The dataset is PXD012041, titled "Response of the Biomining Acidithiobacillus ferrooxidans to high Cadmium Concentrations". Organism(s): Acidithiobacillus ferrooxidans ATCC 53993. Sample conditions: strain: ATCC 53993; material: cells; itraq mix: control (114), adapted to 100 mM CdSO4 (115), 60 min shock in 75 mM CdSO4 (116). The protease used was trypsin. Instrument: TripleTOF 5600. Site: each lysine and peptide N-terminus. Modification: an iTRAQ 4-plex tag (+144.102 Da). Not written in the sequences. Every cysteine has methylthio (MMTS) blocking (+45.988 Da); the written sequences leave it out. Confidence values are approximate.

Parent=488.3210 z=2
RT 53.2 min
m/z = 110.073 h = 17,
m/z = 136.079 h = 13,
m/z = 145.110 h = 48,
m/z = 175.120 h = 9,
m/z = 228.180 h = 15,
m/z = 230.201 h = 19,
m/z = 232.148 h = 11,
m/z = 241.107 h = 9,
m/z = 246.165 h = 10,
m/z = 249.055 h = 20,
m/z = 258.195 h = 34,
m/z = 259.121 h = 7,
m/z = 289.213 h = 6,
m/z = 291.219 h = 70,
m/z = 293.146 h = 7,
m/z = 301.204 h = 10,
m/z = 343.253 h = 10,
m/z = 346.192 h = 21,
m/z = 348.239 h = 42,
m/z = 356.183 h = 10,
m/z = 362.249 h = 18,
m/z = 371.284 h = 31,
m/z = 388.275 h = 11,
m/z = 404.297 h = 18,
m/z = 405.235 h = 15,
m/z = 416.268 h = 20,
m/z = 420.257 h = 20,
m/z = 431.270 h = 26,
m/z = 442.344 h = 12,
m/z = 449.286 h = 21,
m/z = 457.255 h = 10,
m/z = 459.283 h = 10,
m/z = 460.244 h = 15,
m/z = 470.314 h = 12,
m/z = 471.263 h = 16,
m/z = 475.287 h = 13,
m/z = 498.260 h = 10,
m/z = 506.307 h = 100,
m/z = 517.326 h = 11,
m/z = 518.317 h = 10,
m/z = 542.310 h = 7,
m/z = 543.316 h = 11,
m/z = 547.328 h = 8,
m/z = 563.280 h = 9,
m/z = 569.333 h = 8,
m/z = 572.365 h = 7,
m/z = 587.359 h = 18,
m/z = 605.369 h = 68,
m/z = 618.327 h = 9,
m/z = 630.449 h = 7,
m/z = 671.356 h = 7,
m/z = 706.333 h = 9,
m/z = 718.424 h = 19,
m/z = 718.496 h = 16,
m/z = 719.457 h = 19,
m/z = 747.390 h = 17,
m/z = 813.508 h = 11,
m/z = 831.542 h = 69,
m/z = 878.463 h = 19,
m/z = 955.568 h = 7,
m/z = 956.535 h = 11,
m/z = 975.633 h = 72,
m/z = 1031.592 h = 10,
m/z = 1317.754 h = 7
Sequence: LLVGTGK
Confidence: confident, 99%
Molecular formula: C39[13C]6H82N10[15N]2O11
Explained intensity: 40%
Backbone bonds with an ion: 6 of 6
From protein: Thiazole synthase (thiG, B5ENK9)
Protein positions: 17-23
Protein's organism: Acidithiobacillus ferrooxidans
Order taken from the database: none
Peak assignments:
m/z = 110.073 h = 17 annotation = ?,
m/z = 136.079 h = 13 annotation = ?,
m/z = 145.110 h = 48 annotation = cleaved tag,
m/z = 175.120 h = 9 annotation = ?,
m/z = 228.180 h = 15 annotation = ?,
m/z = 230.201 h = 19 annotation = a1,
m/z = 232.148 h = 11 annotation = ?,
m/z = 241.107 h = 9 annotation = ?,
m/z = 246.165 h = 10 annotation = ?,
m/z = 249.055 h = 20 annotation = ?,
m/z = 258.195 h = 34 annotation = b1,
m/z = 259.121 h = 7 annotation = ?,
m/z = 289.213 h = 6 annotation = ?,
m/z = 291.219 h = 70 annotation = y1,
m/z = 293.146 h = 7 annotation = ?,
m/z = 301.204 h = 10 annotation = ?,
m/z = 343.253 h = 10 annotation = ?,
m/z = 346.192 h = 21 annotation = ?,
m/z = 348.239 h = 42 annotation = y2,
m/z = 356.183 h = 10 annotation = ?,
m/z = 362.249 h = 18 annotation = ?,
m/z = 371.284 h = 31 annotation = b2,
m/z = 388.275 h = 11 annotation = ?,
m/z = 404.297 h = 18 annotation = ?,
m/z = 405.235 h = 15 annotation = ?,
m/z = 416.268 h = 20 annotation = ?,
m/z = 420.257 h = 20 annotation = ?,
m/z = 431.270 h = 26 annotation = y3-H2O,
m/z = 442.344 h = 12 annotation = a3,
m/z = 449.286 h = 21 annotation = y3,
m/z = 457.255 h = 10 annotation = ?,
m/z = 459.283 h = 10 annotation = ?,
m/z = 460.244 h = 15 annotation = ?,
m/z = 470.314 h = 12 annotation = ?,
m/z = 471.263 h = 16 annotation = ?,
m/z = 475.287 h = 13 annotation = ?,
m/z = 498.260 h = 10 annotation = ?,
m/z = 506.307 h = 100 annotation = y4,
m/z = 517.326 h = 11 annotation = ?,
m/z = 518.317 h = 10 annotation = ?,
m/z = 542.310 h = 7 annotation = ?,
m/z = 543.316 h = 11 annotation = ?,
m/z = 547.328 h = 8 annotation = ?,
m/z = 563.280 h = 9 annotation = ?,
m/z = 569.333 h = 8 annotation = ?,
m/z = 572.365 h = 7 annotation = ?,
m/z = 587.359 h = 18 annotation = y5-H2O,
m/z = 605.369 h = 68 annotation = y5,
m/z = 618.327 h = 9 annotation = ?,
m/z = 630.449 h = 7 annotation = ?,
m/z = 671.356 h = 7 annotation = ?,
m/z = 706.333 h = 9 annotation = ?,
m/z = 718.424 h = 19 annotation = ?,
m/z = 718.496 h = 16 annotation = ?,
m/z = 719.457 h = 19 annotation = ?,
m/z = 747.390 h = 17 annotation = ?,
m/z = 813.508 h = 11 annotation = ?,
m/z = 831.542 h = 69 annotation = ?,
m/z = 878.463 h = 19 annotation = ?,
m/z = 955.568 h = 7 annotation = ?,
m/z = 956.535 h = 11 annotation = ?,
m/z = 975.633 h = 72 annotation = ?,
m/z = 1031.592 h = 10 annotation = ?,
m/z = 1317.754 h = 7 annotation = ?